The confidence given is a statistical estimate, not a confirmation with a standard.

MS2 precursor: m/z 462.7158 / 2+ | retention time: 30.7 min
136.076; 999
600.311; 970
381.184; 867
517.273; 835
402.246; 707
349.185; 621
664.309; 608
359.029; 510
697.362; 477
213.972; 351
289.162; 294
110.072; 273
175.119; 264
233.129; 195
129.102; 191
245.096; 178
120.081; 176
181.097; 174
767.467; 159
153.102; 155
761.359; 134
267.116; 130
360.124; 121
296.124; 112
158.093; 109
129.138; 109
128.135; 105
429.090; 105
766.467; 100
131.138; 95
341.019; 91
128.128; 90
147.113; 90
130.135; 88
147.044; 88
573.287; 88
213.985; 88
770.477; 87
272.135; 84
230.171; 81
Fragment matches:
175.119  y1
289.162  y3
402.246  y4
517.273  y5
664.309  y6
761.359  y7
381.184  y7^2+
158.093  y1-17
272.135  y3-17
600.311  y6-64
697.362  y7-64
349.185  y7-64^2+
233.129  a2
245.096  internal PM[+15.9949]
360.124  internal PM[+15.9949]D
136.076  Y immonium
Top candidate: YPM[+15.9949]DLGGR, 0.99
Modifications: oxidation on M3
Formula: C39H61N11O13S
Error: -0.1 ppm
Explained intensity: 68%
Bond coverage: 6 of 7
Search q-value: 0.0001
Observed mass: 923.417 Da
Order not shown by the fragments: none

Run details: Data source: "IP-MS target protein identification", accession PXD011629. Recorded for this sample: material: SDS-PAGE gel band of immunoprecipitate; treatment: immunoprecipitation with monoclonal antibody; extract: antibody pull-down, in-gel digest. The digestion used trypsin. The fragments were produced by HCD.